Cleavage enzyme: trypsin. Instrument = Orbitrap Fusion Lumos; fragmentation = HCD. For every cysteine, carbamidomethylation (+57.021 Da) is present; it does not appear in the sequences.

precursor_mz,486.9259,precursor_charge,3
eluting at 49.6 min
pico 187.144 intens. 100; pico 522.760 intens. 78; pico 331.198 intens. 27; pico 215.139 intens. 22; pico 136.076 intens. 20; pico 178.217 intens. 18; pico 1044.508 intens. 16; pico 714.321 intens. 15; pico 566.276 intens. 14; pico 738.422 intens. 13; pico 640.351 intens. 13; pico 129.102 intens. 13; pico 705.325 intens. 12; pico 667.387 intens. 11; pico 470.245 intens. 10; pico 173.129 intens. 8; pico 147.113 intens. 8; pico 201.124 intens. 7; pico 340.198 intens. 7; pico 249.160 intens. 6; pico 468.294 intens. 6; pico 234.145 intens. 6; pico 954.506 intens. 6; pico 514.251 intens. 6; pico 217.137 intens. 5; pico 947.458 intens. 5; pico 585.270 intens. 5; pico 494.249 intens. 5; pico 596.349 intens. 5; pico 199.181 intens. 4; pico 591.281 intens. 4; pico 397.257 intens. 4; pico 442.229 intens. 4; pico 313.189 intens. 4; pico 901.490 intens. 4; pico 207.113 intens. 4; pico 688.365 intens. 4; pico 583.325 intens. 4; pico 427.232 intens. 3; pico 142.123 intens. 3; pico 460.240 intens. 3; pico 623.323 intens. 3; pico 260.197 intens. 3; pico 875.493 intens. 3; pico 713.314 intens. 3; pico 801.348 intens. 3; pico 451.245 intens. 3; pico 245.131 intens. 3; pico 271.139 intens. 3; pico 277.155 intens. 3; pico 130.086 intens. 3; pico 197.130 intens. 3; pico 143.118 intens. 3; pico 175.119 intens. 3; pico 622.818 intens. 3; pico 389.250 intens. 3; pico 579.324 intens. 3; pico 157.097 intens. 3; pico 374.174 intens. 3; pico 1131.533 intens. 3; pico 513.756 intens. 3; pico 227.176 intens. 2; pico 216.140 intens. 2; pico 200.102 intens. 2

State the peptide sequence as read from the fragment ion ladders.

The precursor is at m/z 486.9259, its charge is 3+, and its neutral mass is 1457.756 Da.

y ions: C-terminus first, starting mass water plus a proton (19.018):
y1 147.113: +128.095 = K
y2 234.145: +87.032 = S
y3 331.198: +97.053 = P
y4 460.240: +129.042 = E
y5 591.281: +131.041 = M
y6 705.325: +114.044 = N
y? 947.458: +242.133 = a mass that would fit E + L/I, or K + N
y? 1044.508: +97.050 = P
Gap between the last y ion and the whole peptide (MH+): 414.26 = an unresolved gap

That gives [gap 414.26]P[gap 242.133]NMEPSK; these steps do not settle the rest.

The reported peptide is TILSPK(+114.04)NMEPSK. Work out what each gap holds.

414.26: TILS, 414.248 by calculation
242.133: K(+114.04), 242.138 by calculation
Its calculated mass is 1457.755 Da, and the precursor gives 1457.756.

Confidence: very high
Identified fragments:
147.113	y1
234.145	y2
331.198	y3
460.240	y4
591.281	y5
705.325	y6
947.458	y7
1044.508	y8
522.760	y8++
566.276	y9++
622.818	y10++
215.139	b2
129.102	y1-H2O
130.086	y1-NH3
313.189	y3-H2O
157.097	y3-H2O++
442.229	y4-H2O
513.756	y8-H2O++
514.251	y8-NH3++
197.130	b2-H2O
187.144	a2
173.129	LS-CO internal
199.181	IL-CO internal
201.124	LS internal
227.176	IL internal
340.198	PK(+114.04) internal
427.232	SPK(+114.04) internal
714.321	PK(+114.04)NME internal
216.140	b2 isotope
623.323	y10++ isotope